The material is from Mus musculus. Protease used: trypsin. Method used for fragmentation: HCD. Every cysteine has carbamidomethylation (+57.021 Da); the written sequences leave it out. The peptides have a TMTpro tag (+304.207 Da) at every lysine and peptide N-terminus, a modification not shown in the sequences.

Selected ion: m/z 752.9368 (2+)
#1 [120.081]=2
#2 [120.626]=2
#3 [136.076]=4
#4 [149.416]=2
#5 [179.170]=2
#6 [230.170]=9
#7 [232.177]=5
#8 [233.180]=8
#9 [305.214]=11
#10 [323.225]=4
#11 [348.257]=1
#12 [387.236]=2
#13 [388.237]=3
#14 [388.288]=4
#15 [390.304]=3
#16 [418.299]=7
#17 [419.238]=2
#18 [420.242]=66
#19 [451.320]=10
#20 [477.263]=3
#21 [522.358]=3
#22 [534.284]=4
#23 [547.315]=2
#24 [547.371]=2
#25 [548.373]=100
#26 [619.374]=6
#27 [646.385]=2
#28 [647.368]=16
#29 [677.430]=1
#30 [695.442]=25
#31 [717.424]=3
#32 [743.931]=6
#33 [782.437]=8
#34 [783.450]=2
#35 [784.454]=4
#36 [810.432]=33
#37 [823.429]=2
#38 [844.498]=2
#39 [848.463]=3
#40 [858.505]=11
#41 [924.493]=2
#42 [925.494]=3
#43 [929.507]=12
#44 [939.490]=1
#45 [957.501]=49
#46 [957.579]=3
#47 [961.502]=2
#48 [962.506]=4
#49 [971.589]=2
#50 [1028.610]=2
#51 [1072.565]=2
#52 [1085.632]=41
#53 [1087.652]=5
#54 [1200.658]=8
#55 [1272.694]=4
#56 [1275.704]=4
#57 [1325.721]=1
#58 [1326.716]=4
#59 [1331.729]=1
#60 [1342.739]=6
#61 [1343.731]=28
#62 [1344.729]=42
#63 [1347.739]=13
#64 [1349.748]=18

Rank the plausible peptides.
N[Deamidated]GGLYFPK (very high, 99%)

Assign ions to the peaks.
| m/z | ion |
|---|---|
| 548.373 | y2 |
| 420.242 | b1 |
| 957.501 | b6 |
| 1085.632 | y7 |
| 810.432 | b5 |
| 695.442 | y3 |
| 647.368 | b4 |
| 929.507 | a6 |
| 858.505 | y4 |
| 305.214 | intact tag |
| 451.320 | y1 |
| 782.437 | a5 |
| 619.374 | a4 |
| 743.931 | precursor-H2O++ |
| 136.076 | immonium Y |
| 534.284 | b3 |
| 477.263 | b2 |
| 1028.610 | y6 |
| 120.081 | immonium F |
| 971.589 | y5 |
| 939.490 | b6-H2O |
| 677.430 | y3-H2O |

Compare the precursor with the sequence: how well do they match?
Computed m/z 752.9364, giving +0.5 ppm error.

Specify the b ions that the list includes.
b1, b2, b3, b4, b5 and b6.

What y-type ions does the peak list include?
y1, y2, y3, y4, y5, y6 and y7.

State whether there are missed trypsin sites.
No missed cleavages.